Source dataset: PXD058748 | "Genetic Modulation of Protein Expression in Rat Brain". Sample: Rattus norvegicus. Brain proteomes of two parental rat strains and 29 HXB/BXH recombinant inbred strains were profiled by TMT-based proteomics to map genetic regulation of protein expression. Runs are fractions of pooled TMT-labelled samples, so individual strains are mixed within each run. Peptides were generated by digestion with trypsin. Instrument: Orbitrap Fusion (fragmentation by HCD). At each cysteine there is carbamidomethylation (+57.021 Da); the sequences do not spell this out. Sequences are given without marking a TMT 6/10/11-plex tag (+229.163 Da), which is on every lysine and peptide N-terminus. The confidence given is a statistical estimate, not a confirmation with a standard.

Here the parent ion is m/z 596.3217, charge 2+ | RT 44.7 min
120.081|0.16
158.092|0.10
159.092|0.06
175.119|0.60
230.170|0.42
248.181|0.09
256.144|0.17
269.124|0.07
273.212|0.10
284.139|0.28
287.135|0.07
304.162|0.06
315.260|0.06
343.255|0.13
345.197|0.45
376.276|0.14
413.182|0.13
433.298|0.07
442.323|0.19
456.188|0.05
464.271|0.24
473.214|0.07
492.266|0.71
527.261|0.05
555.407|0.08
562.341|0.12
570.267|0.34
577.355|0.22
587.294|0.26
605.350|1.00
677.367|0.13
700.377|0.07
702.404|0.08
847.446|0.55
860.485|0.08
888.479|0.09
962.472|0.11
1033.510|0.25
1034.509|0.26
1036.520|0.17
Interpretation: DFLPWER
Estimated confidence: confident
Could also be: none
Elemental formula: C54[13C]4H83N12[15N]O14
Calculated mass: 1190.6287 Da
Backbone bonds with an ion: 6 of 6
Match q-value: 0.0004
Source protein: Glutamyl aminopeptidase (Enpep, P50123)
Location: 679-685
Precursor neutral mass: 1190.629 Da
Order not shown by the fragments: none
Annotated peaks: 120.081 = imm F; 158.092 = y1-NH3; 159.092 = imm W; 175.119 = y1; 230.170 = tag ion; 256.144 = int(PW-CO); 284.139 = int(PW); 287.135 = y2-NH3; 304.162 = y2; 345.197 = b1; 413.182 = int(PWE); 464.271 = a2; 473.214 = y3-NH3; 492.266 = b2; 570.267 = y4-NH3; 577.355 = a3; 587.294 = y4; 605.350 = b3; 700.377 = y5; 702.404 = b4; 847.446 = y6; 860.485 = a5; 888.479 = b5